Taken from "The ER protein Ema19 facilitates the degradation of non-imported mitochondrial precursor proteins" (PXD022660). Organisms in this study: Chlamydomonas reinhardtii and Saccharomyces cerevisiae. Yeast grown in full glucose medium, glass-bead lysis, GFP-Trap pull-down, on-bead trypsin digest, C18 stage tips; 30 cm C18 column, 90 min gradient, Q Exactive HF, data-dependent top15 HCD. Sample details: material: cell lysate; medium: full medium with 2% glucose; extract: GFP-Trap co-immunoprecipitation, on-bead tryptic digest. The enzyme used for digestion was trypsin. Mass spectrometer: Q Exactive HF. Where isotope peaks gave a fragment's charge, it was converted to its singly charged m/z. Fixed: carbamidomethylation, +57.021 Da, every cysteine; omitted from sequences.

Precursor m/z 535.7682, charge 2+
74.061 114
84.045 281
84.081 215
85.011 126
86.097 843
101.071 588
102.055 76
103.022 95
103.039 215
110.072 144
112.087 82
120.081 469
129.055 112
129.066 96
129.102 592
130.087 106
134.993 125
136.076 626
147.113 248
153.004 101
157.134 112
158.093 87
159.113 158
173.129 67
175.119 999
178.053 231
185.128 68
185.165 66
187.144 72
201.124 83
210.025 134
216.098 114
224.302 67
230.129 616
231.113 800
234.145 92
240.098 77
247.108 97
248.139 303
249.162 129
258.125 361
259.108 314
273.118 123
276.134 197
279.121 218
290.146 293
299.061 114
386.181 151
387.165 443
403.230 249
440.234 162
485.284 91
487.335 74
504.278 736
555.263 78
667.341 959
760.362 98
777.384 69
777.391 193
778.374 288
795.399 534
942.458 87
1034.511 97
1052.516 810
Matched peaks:
imm T: 74.06
imm Q-NH3: 84.05
imm L/I: 86.10
a1+: 101.07
imm R-NH3: 112.09
imm F: 120.08
imm Y: 136.08
y1-NH3+: 158.09
y1+: 175.12
a2+: 248.14
b2-H2O+: 258.13
b2-NH3+: 259.11
y2-NH3+: 273.12
b2+: 276.13
y2+: 290.15
b3-H2O+: 386.18
b3-NH3+: 387.17
y3+: 403.23
y4+: 504.28
y5+: 667.34
y6-H2O+: 777.39
y6-NH3+: 778.37
y6+: 795.40
Call: QFQYTLDR, confident, 99%
Modifications: none
Molecular formula: C48H71N13O15
Calculated monoisotopic mass: 1069.5193 Da
Mass error: +2.4 ppm
Share of listed intensity explained: 56%
Backbone bonds with an ion: 6 of 7
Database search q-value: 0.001
Neutral mass: 1069.522 Da
Termini: one end was not made by the enzyme
Order not shown by the fragments: Q1-F2